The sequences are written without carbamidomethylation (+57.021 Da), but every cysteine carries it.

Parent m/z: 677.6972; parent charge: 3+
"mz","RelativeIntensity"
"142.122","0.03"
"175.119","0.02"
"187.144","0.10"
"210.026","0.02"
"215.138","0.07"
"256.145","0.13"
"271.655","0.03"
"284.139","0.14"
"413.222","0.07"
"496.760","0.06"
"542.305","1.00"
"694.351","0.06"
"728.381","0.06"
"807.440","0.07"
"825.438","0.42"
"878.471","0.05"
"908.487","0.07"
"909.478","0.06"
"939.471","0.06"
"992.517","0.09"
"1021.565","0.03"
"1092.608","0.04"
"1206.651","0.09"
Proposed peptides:
  LTPSTHSALLANPWPGNVR (prob. 90%)
PTMs: none; Elemental formula: C91H143N27O26; Share of listed intensity explained: 84%; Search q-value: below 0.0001; Protein match: HTH-type transcriptional regulatory protein TyrR (PP_0997, Q88P56); Measured neutral mass: 2030.070 Da
Assigned peaks:
- y5, 542.305
- y7, 825.438
- PW internal, 284.139
- PW-CO internal, 256.145
- a2, 187.144
- b12, 1206.651
- b2, 215.138
- y7²⁺, 413.222
- b9, 908.487
- y6, 728.381
- y8, 939.471
- b11, 1092.608
- b10, 1021.565
- y5²⁺, 271.655
- y1, 175.119

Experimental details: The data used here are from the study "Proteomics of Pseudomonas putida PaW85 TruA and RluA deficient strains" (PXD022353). The sample was sourced from Pseudomonas putida KT2440. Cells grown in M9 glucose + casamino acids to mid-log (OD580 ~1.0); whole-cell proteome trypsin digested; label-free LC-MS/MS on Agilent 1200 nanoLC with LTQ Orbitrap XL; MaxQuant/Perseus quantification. Experimental condition: strain: PaW85 (KT2440 isogenic); material: whole cells; genotype: rluA deletion; medium: M9 glucose + casamino acids; time: mid-log phase. The digest was prepared with trypsin. MS/MS acquired on LTQ Orbitrap XL.